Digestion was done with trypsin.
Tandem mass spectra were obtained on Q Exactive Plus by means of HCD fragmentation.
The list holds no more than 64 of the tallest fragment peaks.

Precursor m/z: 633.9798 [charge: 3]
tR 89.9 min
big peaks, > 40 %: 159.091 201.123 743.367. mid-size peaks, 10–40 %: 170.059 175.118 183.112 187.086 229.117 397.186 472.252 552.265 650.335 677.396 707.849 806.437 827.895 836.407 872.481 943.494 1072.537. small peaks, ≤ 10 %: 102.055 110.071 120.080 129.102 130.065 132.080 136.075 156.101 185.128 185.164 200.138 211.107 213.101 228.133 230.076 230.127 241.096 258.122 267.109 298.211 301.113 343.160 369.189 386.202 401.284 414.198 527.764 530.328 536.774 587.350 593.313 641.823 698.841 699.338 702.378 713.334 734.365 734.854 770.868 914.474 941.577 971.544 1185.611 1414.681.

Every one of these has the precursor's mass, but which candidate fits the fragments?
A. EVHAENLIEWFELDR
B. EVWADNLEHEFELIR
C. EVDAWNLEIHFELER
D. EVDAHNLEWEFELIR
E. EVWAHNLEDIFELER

(B)

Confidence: very high
Interpreted peaks:
- 159.09: immonium W
- 201.12: a2
- 743.37: y12^2+
- 707.85: y11^2+
- 836.41: y13^2+
- 943.49: y7
- 175.12: y1
- 806.44: y6
- 650.34: y10^2+
- 1072.54: y8
- 472.25: y7^2+
- 677.40: y5
- 827.90: y13-17^2+
- 397.19: b3-18
- 229.12: b2
- 211.11: b2-18
- 301.11: internal ADN
- 110.07: immonium H
- 230.08: internal DN
- 230.13: internal WA-28
- 593.31: y9^2+
- 401.28: y3
- 102.06: a1
- 734.85: y12-17^2+
- 258.12: internal WA
- 530.33: y4
- 699.34: y11-17^2+
- 734.37: y12-18^2+
- 120.08: immonium F
- 536.77: y8^2+
- 414.20: internal ADNL
- 527.76: y8-18^2+
- 267.11: internal EH
- 200.14: internal NL-28
- 1185.61: y9
- 343.16: internal DNL
- 1414.68: y11
- 228.13: internal NL
- 698.84: y11-18^2+
- 641.82: y10-17^2+
Probably mixed in: IALVGLEAVIDR [z=2] - b2 185.13, b3 298.21, y6 702.38, y8 872.48, y9 971.54